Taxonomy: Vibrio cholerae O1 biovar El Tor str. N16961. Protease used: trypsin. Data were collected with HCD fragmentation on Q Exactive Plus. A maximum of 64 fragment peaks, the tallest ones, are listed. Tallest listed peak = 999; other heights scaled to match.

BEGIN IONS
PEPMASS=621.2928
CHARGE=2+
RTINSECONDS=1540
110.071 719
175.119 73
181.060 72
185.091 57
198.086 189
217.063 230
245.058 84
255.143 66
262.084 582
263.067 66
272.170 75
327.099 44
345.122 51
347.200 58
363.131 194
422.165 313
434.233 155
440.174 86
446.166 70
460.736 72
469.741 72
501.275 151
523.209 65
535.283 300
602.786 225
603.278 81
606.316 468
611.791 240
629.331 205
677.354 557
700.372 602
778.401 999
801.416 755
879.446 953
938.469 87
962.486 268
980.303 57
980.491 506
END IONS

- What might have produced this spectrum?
  1. M[+15.9949]NTTTAATSTAR, 99%

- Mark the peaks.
  778.401 is y8 | 879.446 is y9 | 262.084 is b2 | 677.354 is y7 | 980.491 is y10 | 606.316 is y6 | 535.283 is y5 | 962.486 is y10-H2O | 363.131 is b3 | 198.086 is b2-CH4SO | 434.233 is y4 | 245.058 is b2-NH3 | 175.119 is y1 | 446.166 is b4-H2O | 347.200 is y3 | 345.122 is b3-H2O

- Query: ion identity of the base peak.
  m/z 778.401 is due to y8, that is, the last 8 residues (TAATSTAR), charge 1+.